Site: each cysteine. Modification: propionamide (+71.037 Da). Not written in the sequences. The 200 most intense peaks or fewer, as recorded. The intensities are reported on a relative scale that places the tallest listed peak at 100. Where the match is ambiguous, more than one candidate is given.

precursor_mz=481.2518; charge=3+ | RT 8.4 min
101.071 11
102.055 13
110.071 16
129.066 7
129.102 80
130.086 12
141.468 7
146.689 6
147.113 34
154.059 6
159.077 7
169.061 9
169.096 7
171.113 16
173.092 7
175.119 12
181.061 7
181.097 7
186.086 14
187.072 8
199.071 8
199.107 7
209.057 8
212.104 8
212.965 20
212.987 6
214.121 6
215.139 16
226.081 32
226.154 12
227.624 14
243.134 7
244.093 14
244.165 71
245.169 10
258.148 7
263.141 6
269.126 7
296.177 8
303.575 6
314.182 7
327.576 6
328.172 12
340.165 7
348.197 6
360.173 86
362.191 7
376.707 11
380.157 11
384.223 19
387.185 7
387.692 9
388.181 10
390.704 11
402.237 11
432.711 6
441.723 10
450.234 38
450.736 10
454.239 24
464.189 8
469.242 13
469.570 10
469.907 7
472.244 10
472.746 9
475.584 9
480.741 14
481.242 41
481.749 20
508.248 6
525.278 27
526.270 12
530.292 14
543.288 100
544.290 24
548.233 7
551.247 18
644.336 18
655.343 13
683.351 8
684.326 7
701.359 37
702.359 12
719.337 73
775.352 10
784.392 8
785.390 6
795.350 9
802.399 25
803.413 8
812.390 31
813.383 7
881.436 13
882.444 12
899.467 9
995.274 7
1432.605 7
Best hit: KGQGTAPTGNQGTPK, 0.99
Formula: C59H100N20O22; Intensity explained: 50%; Backbone bonds with an ion: 9 of 14; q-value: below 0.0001; Source protein: peptidylprolyl isomerase (FKBP15, A0AAA9TG77); Position in protein: 49-63; Organism: Bos taurus
Ions assigned: 101.071 [imm Q], 129.102 [y1-18], 130.086 [y1-17], 147.113 [y1], 159.077 [internal GT], 169.096 [b2-17], 171.113 [internal PT-28], 173.092 [internal TA], 181.097 [internal PT-18], 186.086 [internal GQ], 199.107 [internal PT], 226.154 [y2-18], 227.624 [b5-18^2], 244.165 [y2], 245.169 [y2+i], 263.141 [b6-18^2], 314.182 [b3], 362.191 [b8-18^2], 384.223 [y4-18], 390.704 [b9-18^2], 402.237 [y4], 441.723 [y9-17^2], 450.234 [y9^2], 450.736 [y9^2+i], 454.239 [b5-18], 525.278 [b6-18], 530.292 [y5], 543.288 [b6], 544.290 [b6+i], 644.336 [y6], 683.351 [y7-18], 684.326 [y7-17], 701.359 [y7], 702.359 [y7+i], 784.392 [y8-18], 785.390 [y8-18+i], 802.399 [y8], 881.436 [y9-18], 882.444 [y9-18+i], 899.467 [y9]

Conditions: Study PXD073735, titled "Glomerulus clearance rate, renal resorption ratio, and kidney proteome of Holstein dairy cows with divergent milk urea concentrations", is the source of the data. Organism: Bos taurus. The sample: strain: German Holstein; material: kidney cortex and medulla; medium: total mixed ration, 15% crude protein. The peptides result from digestion with trypsin. The instrument was Q Exactive HF.